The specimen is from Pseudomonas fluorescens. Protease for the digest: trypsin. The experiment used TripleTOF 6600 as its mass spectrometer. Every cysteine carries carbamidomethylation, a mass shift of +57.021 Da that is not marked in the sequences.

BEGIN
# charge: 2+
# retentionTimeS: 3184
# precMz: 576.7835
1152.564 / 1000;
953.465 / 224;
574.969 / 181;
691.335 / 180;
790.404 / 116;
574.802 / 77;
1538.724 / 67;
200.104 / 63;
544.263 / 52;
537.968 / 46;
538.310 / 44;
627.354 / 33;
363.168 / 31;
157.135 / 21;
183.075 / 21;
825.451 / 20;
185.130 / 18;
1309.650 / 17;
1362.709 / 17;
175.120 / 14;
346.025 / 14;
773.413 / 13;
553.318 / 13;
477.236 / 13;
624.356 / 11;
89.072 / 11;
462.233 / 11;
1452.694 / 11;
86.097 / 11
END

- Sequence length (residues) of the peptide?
  Residues: 9.

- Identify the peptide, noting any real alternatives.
  AQYVFTMHR (99%)

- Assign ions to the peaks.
  y1 175.120
y4 544.263
y5 691.335
y6 790.404
y7 953.465
y7^2+ 477.236
b2 200.104
b3 363.168
b4 462.233
b2-NH3 183.075
precursor 1152.564

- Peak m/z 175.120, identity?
  m/z 175.120 represents y1, namely the last residue (R), charge 1+.

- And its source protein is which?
  Energy-dependent translational throttle protein EttA (ettA_1, A0A0B7DIB4), residues 2 to 10 (other genes whose proteins hold it: 1).

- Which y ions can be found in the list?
  y1, y4, y5, y6 and y7.